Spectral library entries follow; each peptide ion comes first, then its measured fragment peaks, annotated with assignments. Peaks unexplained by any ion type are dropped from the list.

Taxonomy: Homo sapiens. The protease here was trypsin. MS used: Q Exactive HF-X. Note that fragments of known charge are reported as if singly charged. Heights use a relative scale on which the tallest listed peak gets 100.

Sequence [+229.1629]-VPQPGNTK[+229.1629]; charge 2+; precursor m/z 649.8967
198.124   7 (internal PQ-CO)
226.119   21 (internal PQ)
230.170   74 (cleaved tag)
269.124   3 (internal PGN)
301.243   52 (a1)
329.238   55 (b1)
373.224   12 (y5++)
376.275   9 (y1)
428.249   4 (y6-H2O++)
477.324   8 (y2)
485.780   3 (y7++)
526.356   5 (a3)
554.351   11 (b3)
591.366   5 (y3)
727.431   3 (y5-H2O)
728.416   3 (y5-NH3)
745.442   100 (y5)
856.473   5 (y6-NH3)
873.500   4 (y6)
953.526   4 (y7-NH3)
970.553   52 (y7)
Chance of being right: 0.99